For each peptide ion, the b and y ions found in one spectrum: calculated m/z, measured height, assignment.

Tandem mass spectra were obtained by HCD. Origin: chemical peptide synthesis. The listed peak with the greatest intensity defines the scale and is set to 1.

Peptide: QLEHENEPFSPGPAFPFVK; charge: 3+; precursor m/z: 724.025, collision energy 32
#1 959.535 ; intensité 1.00 [y9]
#2 490.302 ; intensité 0.86 [y4]
#3 480.271 ; intensité 0.76 [y9^2]
#4 880.380 ; intensité 0.68 [b7]
#5 805.461 ; intensité 0.59 [y7]
#6 403.234 ; intensité 0.56 [y7^2]
#7 489.220 ; intensité 0.33 [b8^2]
#8 1046.567 ; intensité 0.30 [y10]
#9 147.113 ; intensité 0.29 [y1]
#10 708.408 ; intensité 0.22 [y6]
#11 637.371 ; intensité 0.21 [y5]
#12 523.787 ; intensité 0.19 [y10^2]
#13 246.181 ; intensité 0.14 [y2]
#14 197.128 ; intensité 0.14 [y3^2]
#15 242.150 ; intensité 0.14 [b2]
#16 1124.501 ; intensité 0.13 [b9]
#17 431.745 ; intensité 0.11 [y8^2]
#18 1211.533 ; intensité 0.08 [b10]
#19 440.693 ; intensité 0.08 [b7^2]
#20 508.251 ; intensité 0.08 [b4]
#21 751.337 ; intensité 0.07 [b6]

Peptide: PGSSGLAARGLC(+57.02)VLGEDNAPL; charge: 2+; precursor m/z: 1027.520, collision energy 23
#1 913.447 ; intensité 1.00 [b19^2]
#2 229.155 ; intensité 0.64 [y2]
#3 877.928 ; intensité 0.29 [b18^2]
#4 1825.886 ; intensité 0.21 [b19]
#5 1339.715 ; intensité 0.21 [b14]
#6 820.907 ; intensité 0.13 [b17^2]
#7 1226.631 ; intensité 0.12 [b13]
#8 967.532 ; intensité 0.08 [b11]
#9 300.192 ; intensité 0.08 [y3]
#10 1525.779 ; intensité 0.07 [b16]
#11 763.393 ; intensité 0.07 [b16^2]
#12 961.973 ; intensité 0.06 [b20^2]
#13 715.326 ; intensité 0.06 [y7]
#14 1640.806 ; intensité 0.06 [b17]
#15 828.410 ; intensité 0.06 [y8]
#16 1555.790 ; intensité 0.05 [y15]
#17 1396.737 ; intensité 0.05 [b15]
#18 1754.849 ; intensité 0.04 [b18]
#19 670.361 ; intensité 0.04 [b14^2]
#20 797.426 ; intensité 0.03 [b9]
#21 1413.715 ; intensité 0.03 [y13]
#22 570.288 ; intensité 0.02 [b7]
#23 698.872 ; intensité 0.02 [b15^2]
#24 1257.614 ; intensité 0.02 [y12]
#25 1127.563 ; intensité 0.02 [b12]
#26 613.819 ; intensité 0.02 [b13^2]
#27 529.262 ; intensité 0.02 [y5]
#28 242.114 ; intensité 0.02 [b3]
#29 155.081 ; intensité 0.02 [b2]

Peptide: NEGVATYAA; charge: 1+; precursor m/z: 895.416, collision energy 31
#1 244.093 ; intensité 1.00 [b2]
#2 301.114 ; intensité 0.97 [b3]
#3 400.183 ; intensité 0.36 [b4]
#4 471.220 ; intensité 0.09 [b5]
#5 324.155 ; intensité 0.08 [y3]
#6 572.267 ; intensité 0.06 [b6]
#7 735.331 ; intensité 0.06 [b7]
#8 161.092 ; intensité 0.04 [y2]

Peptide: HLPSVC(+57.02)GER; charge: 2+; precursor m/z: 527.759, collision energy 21
#1 804.367 ; intensité 1.00 [y7]
#2 251.150 ; intensité 0.83 [b2]
#3 459.229 ; intensité 0.04 [y8^2]
#4 917.451 ; intensité 0.03 [y8]
#5 402.687 ; intensité 0.02 [y7^2]
#6 880.398 ; intensité 0.01 [b8]
#7 175.119 ; intensité 0.01 [y1]
#8 707.314 ; intensité 0.01 [y6]
#9 534.303 ; intensité 0.01 [b5]

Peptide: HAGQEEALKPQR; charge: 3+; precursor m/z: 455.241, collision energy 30
#1 400.230 ; intensité 1.00 [y3]
#2 613.828 ; intensité 0.76 [y11^2]
#3 578.309 ; intensité 0.61 [y10^2]
#4 209.103 ; intensité 0.39 [b2]
#5 303.178 ; intensité 0.30 [y2]
#6 723.306 ; intensité 0.30 [b7]
#7 523.226 ; intensité 0.28 [b5]
#8 652.269 ; intensité 0.24 [b6]
#9 836.390 ; intensité 0.23 [b8]
#10 175.119 ; intensité 0.23 [y1]
#11 528.325 ; intensité 0.20 [y4]
#12 421.248 ; intensité 0.20 [y7^2]
#13 356.727 ; intensité 0.13 [y6^2]
#14 641.409 ; intensité 0.12 [y5]
#15 264.666 ; intensité 0.11 [y4^2]
#16 326.638 ; intensité 0.09 [b6^2]

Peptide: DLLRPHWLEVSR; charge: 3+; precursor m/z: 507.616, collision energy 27
#1 646.865 ; intensité 1.00 [y10^2]
#2 732.415 ; intensité 0.83 [b6]
#3 603.346 ; intensité 0.75 [y5]
#4 490.262 ; intensité 0.72 [y4]
#5 459.751 ; intensité 0.52 [b7^2]
#6 789.425 ; intensité 0.32 [y6]
#7 516.293 ; intensité 0.23 [b8^2]
#8 590.323 ; intensité 0.22 [y9^2]
#9 366.711 ; intensité 0.22 [b6^2]
#10 361.219 ; intensité 0.17 [y3]
#11 229.118 ; intensité 0.17 [b2]
#12 395.216 ; intensité 0.13 [y6^2]
#13 580.814 ; intensité 0.12 [b9^2]
#14 512.272 ; intensité 0.11 [y8^2]
#15 498.303 ; intensité 0.10 [b4]
#16 175.119 ; intensité 0.06 [y1]
#17 262.151 ; intensité 0.05 [y2]
#18 918.494 ; intensité 0.04 [b7]
#19 595.356 ; intensité 0.03 [b5]
#20 630.348 ; intensité 0.03 [b10^2]
#21 463.746 ; intensité 0.02 [y7^2]
#22 703.407 ; intensité 0.02 [y11^2]
#23 342.202 ; intensité 0.02 [b3]
#24 1023.537 ; intensité 0.02 [y8]
#25 302.177 ; intensité 0.01 [y5^2]
#26 926.484 ; intensité 0.01 [y7]

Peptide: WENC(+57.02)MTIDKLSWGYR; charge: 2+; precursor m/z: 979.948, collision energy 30
#1 1024.521 ; intensité 1.00 [y8]
#2 822.387 ; intensité 0.98 [y13^2]
#3 1238.653 ; intensité 0.86 [y10]
#4 668.315 ; intensité 0.82 [y5]
#5 909.494 ; intensité 0.77 [y7]
#6 1137.605 ; intensité 0.58 [y9]
#7 781.399 ; intensité 0.45 [y6]
#8 1369.693 ; intensité 0.41 [y11]
#9 395.204 ; intensité 0.39 [y3]
#10 316.129 ; intensité 0.39 [b2]
#11 886.908 ; intensité 0.35 [y14^2]
#12 765.366 ; intensité 0.33 [y12^2]
#13 581.283 ; intensité 0.27 [y4]
#14 175.119 ; intensité 0.25 [y1]
#15 430.172 ; intensité 0.23 [b3]
#16 590.203 ; intensité 0.22 [b4]
#17 1643.767 ; intensité 0.15 [y13]
#18 1529.724 ; intensité 0.14 [y12]
#19 892.892 ; intensité 0.07 [b14^2]
#20 721.243 ; intensité 0.07 [b5]
#21 1291.581 ; intensité 0.07 [b10]
#22 1050.402 ; intensité 0.07 [b8]
#23 619.830 ; intensité 0.06 [y10^2]
#24 338.182 ; intensité 0.05 [y2]
#25 1178.497 ; intensité 0.04 [b9]

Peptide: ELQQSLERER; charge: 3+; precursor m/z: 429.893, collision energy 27
#1 523.273 ; intensité 1.00 [y8^2]
#2 459.244 ; intensité 0.98 [y7^2]
#3 395.214 ; intensité 0.69 [y6^2]
#4 351.698 ; intensité 0.10 [y5^2]
#5 579.815 ; intensité 0.09 [y9^2]
#6 295.156 ; intensité 0.06 [y4^2]
#7 175.119 ; intensité 0.06 [y1]
#8 230.635 ; intensité 0.03 [y3^2]
#9 243.134 ; intensité 0.02 [b2]
#10 304.162 ; intensité 0.02 [y2]
#11 789.421 ; intensité 0.01 [y6]
#12 371.193 ; intensité 0.01 [b3]
#13 702.389 ; intensité 0.01 [y5]
#14 586.283 ; intensité 0.01 [b5]

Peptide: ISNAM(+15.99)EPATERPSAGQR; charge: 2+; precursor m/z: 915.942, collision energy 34
#1 585.305 ; intensité 1.00 [y11^2]
#2 615.321 ; intensité 0.35 [y6]
#3 175.119 ; intensité 0.23 [y1]
#4 386.203 ; intensité 0.14 [b4]
#5 1169.602 ; intensité 0.10 [y11]
#6 771.422 ; intensité 0.10 [y7]
#7 315.166 ; intensité 0.06 [b3]
#8 450.736 ; intensité 0.06 [y8^2]
#9 431.236 ; intensité 0.05 [y4]
#10 649.826 ; intensité 0.05 [y12^2]
#11 758.862 ; intensité 0.04 [y14^2]

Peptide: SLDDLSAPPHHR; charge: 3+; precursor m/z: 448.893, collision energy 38
#1 643.342 ; intensité 1.00 [y5]
#2 546.290 ; intensité 0.60 [y4]
#3 322.175 ; intensité 0.54 [y5^2]
#4 201.123 ; intensité 0.45 [b2]
#5 801.411 ; intensité 0.35 [y7]
#6 175.119 ; intensité 0.30 [y1]
#7 273.648 ; intensité 0.22 [y4^2]
#8 714.379 ; intensité 0.21 [y6]
#9 312.178 ; intensité 0.20 [y2]
#10 449.237 ; intensité 0.20 [y3]
#11 225.122 ; intensité 0.13 [y3^2]
#12 316.150 ; intensité 0.12 [b3]
#13 431.177 ; intensité 0.08 [b4]
#14 357.693 ; intensité 0.03 [y6^2]
#15 914.495 ; intensité 0.02 [y8]
#16 401.209 ; intensité 0.01 [y7^2]
#17 457.751 ; intensité 0.01 [y8^2]
#18 1029.522 ; intensité 0.01 [y9]
#19 544.261 ; intensité 0.01 [b5]
#20 572.778 ; intensité 0.01 [y10^2]

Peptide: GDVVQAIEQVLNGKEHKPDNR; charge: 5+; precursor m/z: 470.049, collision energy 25
#1 555.289 ; intensité 1.00 [y14^3]
#2 654.344 ; intensité 0.56 [y11^2]
#3 570.288 ; intensité 0.48 [b6]
#4 616.662 ; intensité 0.41 [y16^3]
#5 501.242 ; intensité 0.36 [y4]
#6 469.588 ; intensité 0.33 [y12^3]
#7 597.802 ; intensité 0.31 [y10^2]
#8 512.270 ; intensité 0.29 [y8^2]
#9 512.274 ; intensité 0.29 [y13^3]
#10 289.162 ; intensité 0.27 [y2]
#11 703.879 ; intensité 0.25 [y12^2]
#12 592.983 ; intensité 0.23 [y15^3]
#13 436.565 ; intensité 0.22 [y11^3]
#14 272.124 ; intensité 0.22 [b3]
#15 659.348 ; intensité 0.19 [y17^3]
#16 371.193 ; intensité 0.16 [b4]
#17 540.781 ; intensité 0.15 [y9^2]
#18 173.056 ; intensité 0.14 [b2]
#19 573.300 ; intensité 0.11 [b16^3]
#20 499.251 ; intensité 0.11 [b5]
#21 398.871 ; intensité 0.08 [y10^3]
#22 832.429 ; intensité 0.07 [y14^2]
#23 383.701 ; intensité 0.07 [y6^2]
#24 315.172 ; intensité 0.06 [y5^2]
#25 683.372 ; intensité 0.05 [b7]
#26 629.337 ; intensité 0.04 [y5]
#27 692.371 ; intensité 0.03 [y18^3]
#28 251.124 ; intensité 0.03 [y4^2]
#29 648.350 ; intensité 0.03 [b18^3]
#30 767.908 ; intensité 0.03 [y13^2]
#31 448.223 ; intensité 0.02 [y7^2]
#32 360.856 ; intensité 0.02 [y9^3]
#33 812.415 ; intensité 0.01 [b8]
#34 175.119 ; intensité 0.01 [y1]

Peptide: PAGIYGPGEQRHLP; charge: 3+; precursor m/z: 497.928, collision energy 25
#1 632.315 ; intensité 1.00 [b12^2]
#2 697.862 ; intensité 0.87 [y13^2]
#3 662.344 ; intensité 0.77 [y12^2]
#4 577.291 ; intensité 0.69 [y10^2]
#5 688.857 ; intensité 0.66 [b13^2]
#6 116.071 ; intensité 0.48 [y1]
#7 169.097 ; intensité 0.38 [b2]
#8 495.759 ; intensité 0.30 [y9^2]
#9 229.155 ; intensité 0.25 [y2]
#10 226.119 ; intensité 0.18 [b3]
#11 467.249 ; intensité 0.16 [y8^2]
#12 559.287 ; intensité 0.14 [b6]
#13 502.266 ; intensité 0.12 [b5]
#14 339.203 ; intensité 0.10 [b4]
#15 633.833 ; intensité 0.09 [y11^2]
#16 990.512 ; intensité 0.08 [y9]

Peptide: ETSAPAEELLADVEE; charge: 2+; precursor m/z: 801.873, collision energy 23
#1 277.103 ; intensité 1.00 [y2]
#2 562.235 ; intensité 0.51 [y5]
#3 675.320 ; intensité 0.36 [y6]
#4 1227.574 ; intensité 0.35 [b12]
#5 148.060 ; intensité 0.35 [y1]
#6 491.198 ; intensité 0.30 [y4]
#7 389.167 ; intensité 0.28 [b4]
#8 376.171 ; intensité 0.26 [y3]
#9 928.426 ; intensité 0.26 [b9]
#10 1041.510 ; intensité 0.25 [b10]
#11 1214.579 ; intensité 0.22 [y11]
#12 1112.547 ; intensité 0.18 [b11]
#13 1326.642 ; intensité 0.18 [b13]
#14 686.299 ; intensité 0.16 [b7]
#15 788.404 ; intensité 0.15 [y7]
#16 815.342 ; intensité 0.13 [b8]
#17 917.446 ; intensité 0.10 [y8]
#18 318.130 ; intensité 0.07 [b3]
#19 231.098 ; intensité 0.06 [b2]
#20 1455.685 ; intensité 0.03 [b14]